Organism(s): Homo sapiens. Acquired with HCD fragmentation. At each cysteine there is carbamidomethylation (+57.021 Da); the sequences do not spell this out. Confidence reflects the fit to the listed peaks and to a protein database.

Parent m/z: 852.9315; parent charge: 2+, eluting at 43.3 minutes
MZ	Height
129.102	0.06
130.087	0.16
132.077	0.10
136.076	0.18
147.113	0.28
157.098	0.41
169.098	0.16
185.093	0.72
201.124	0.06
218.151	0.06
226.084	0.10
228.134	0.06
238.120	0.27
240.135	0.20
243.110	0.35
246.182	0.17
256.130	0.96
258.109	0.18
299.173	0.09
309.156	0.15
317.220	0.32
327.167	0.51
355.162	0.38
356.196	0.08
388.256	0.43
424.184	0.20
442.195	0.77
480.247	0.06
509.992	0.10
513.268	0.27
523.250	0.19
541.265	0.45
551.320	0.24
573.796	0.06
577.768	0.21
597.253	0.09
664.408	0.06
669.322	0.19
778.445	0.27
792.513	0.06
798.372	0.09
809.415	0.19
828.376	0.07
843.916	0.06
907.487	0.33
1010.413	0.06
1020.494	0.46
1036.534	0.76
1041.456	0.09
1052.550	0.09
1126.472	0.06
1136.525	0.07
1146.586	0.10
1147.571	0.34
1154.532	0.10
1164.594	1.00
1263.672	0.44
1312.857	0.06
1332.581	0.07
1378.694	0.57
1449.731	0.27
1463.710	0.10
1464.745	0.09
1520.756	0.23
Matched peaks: 147.11 y1 +K | 246.18 y2 +V | 317.22 y3 +A | 388.26 y4 +A | 551.32 y5 +Y | 664.41 y6 +L | 778.45 y7 +N | 907.49 y8 +E | 1036.53 y9 +E | 1164.59 y10 +Q | 1263.67 y11 +V | 1378.69 y12 +D | 1449.73 y13 +A | 1520.76 y14 +A | 809.42 y15++ +P | 185.09 b2 +SP | 256.13 b3 +A | 327.17 b4 +A | 442.20 b5 +D | 541.27 b6 +V | 669.32 b7 +Q | 798.37 b8 +E | 1041.46 b10 +EN | 1154.53 b11 +L | 129.10 y1-H2O | 130.09 y1-NH3 | 1146.59 y10-H2O | 1147.57 y10-NH3 | 573.80 y10-H2O++ | 238.12 b3-H2O | 309.16 b4-H2O | 424.18 b5-H2O | 523.25 b6-H2O | 1136.53 b11-H2O | 157.10 a2 | 228.13 a3 | 299.17 a4 | 513.27 a6 | 843.92 precursor-H2O++ | 169.10 internal-PA | 240.14 internal-PAA | 258.11 internal-QE | 355.16 internal-PAAD | 136.08 imm Y
Proposed sequence: SPAADVQEENLYAAVK
Posterior probability: 99%
Could also be: -
PTMs: none | Chemical formula: C74H117N19O27 | Precursor error: +6.9 ppm | Bonds covered: 15 of 15 | From protein: Leukocyte immunoglobulin-like receptor subfamily B member 3 (LILRB3, O75022) | Precursor neutral mass: 1703.848 Da | Stretches of unproven order: none